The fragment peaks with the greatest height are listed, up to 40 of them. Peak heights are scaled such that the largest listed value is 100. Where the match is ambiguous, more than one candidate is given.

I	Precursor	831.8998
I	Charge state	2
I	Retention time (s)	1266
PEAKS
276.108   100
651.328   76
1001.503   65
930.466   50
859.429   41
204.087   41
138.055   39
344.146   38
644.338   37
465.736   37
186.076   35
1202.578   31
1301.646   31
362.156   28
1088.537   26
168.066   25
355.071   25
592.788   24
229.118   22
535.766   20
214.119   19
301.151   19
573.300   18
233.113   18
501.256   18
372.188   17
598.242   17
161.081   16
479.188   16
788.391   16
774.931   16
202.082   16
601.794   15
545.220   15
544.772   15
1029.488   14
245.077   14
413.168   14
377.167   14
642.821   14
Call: GSTAKQAGSAAASNVEDV
Certainty: very strong
Other possibilities: n/a
PTMs: none; Formula: C66H111N21O29; Precursor mass error: -0.4 ppm; Matched intensity: 65%; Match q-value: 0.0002; Protein match: Uncharacterized protein (LOC112272658, A0A2K1IX92); Protein positions: 135-152; Species: Physcomitrium patens
Explained peaks:
651.328 → b15++
1001.503 → b12
930.466 → b11
859.429 → b10
344.146 → y3-H2O
644.338 → b7
465.736 → b11++
1202.578 → b14
1301.646 → b15
362.156 → y3
1088.537 → b13
592.788 → b14-H2O++
229.118 → int(VE)
535.766 → b13-H2O++
214.119 → int(NV)
301.151 → int(SNV)
573.300 → b6
233.113 → y2
501.256 → b12++
372.188 → int(ASNV)
788.391 → b9
202.082 → int(SN)
601.794 → b14++
544.772 → b13++
245.077 → int(ED)
642.821 → b15-NH3++

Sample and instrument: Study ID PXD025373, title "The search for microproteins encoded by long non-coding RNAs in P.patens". Biological source: Physcomitrium patens. Conditions of this sample: material: gametophore; extract: endogenous peptides. Protease treatment was omitted before the peptides were measured. Acquisition: HCD on Q Exactive HF.